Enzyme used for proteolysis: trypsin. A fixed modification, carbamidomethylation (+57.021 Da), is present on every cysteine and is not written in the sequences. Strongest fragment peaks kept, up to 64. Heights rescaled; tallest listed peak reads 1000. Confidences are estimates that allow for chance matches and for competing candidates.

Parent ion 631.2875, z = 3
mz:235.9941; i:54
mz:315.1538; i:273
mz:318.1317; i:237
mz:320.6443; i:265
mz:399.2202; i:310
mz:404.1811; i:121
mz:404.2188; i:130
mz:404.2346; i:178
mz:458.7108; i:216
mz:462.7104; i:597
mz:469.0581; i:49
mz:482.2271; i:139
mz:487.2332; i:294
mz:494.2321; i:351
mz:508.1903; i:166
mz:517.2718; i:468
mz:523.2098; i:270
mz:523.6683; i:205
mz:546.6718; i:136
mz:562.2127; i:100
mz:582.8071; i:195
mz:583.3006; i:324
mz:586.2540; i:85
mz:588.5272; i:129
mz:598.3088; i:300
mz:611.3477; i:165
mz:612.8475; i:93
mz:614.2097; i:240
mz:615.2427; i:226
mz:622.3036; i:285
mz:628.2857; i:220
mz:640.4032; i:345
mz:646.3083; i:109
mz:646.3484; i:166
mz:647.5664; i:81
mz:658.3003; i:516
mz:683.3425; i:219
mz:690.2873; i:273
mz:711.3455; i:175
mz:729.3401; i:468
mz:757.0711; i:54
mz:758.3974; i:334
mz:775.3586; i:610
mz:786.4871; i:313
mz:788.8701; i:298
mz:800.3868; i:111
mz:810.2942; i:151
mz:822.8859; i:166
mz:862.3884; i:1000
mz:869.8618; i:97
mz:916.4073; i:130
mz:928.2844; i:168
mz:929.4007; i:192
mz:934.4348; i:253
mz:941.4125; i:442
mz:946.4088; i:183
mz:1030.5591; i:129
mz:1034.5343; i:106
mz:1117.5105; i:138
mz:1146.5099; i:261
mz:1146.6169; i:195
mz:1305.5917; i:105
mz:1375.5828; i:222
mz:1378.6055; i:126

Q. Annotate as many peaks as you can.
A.
404.1811	y3 +DNR
517.2718	y4 +L
646.3083	y5 +E
775.3586	y6 +E
862.3884	y7 +S
1305.5917	y12
318.1317	b3 +TES
658.3003	b7
729.3401	b8 +A
1117.5105	b12
1375.5828	b14 +EE
315.1538	y5-NH3 2+
916.4073	y8-NH3
458.7108	y8-NH3 2+
941.4125	b10-H2O

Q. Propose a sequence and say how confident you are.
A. TESPATAAETASEELDNR
Confidence in the match: 99%